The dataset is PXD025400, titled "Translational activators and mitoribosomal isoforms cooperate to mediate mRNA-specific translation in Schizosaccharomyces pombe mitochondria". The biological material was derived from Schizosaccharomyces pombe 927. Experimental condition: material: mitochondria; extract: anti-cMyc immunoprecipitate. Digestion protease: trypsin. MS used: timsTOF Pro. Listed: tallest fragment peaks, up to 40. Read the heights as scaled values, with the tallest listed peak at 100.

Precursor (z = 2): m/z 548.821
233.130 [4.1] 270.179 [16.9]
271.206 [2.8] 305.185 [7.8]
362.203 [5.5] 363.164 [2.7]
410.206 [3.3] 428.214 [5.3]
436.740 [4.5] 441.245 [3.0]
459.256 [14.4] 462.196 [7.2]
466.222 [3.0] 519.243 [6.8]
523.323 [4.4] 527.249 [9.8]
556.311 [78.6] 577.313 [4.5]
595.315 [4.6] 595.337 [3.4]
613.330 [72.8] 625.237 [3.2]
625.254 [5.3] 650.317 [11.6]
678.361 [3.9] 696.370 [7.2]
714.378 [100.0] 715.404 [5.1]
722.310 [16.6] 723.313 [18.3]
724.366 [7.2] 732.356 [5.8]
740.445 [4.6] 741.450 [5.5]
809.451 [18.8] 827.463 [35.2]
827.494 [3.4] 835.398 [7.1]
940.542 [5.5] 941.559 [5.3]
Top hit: GVLLTGPPGTGK, probability 99%
Mods: none | Elemental formula: C49H85N13O15 | Theoretical neutral mass: 1095.6288 Da | Matched intensity: 70% | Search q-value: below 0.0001 | Organism: Schizosaccharomyces pombe | Neutral mass: 1095.627 Da
Marked peaks: 305.185 y3, 362.203 y4, 459.256 y5, 556.311 y6, 613.330 y7, 714.378 y8, 827.463 y9, 940.542 y10, 270.179 b3, 441.245 y5-H2O, 595.315 y7-H2O, 696.370 y8-H2O, 809.451 y9-H2O, 523.323 b6-H2O
Probable co-eluting peptide: YPIPYDDGR/2 at m/z 548.26, with 462.196 y4, 625.254 y5, 722.310 y6, 835.398 y7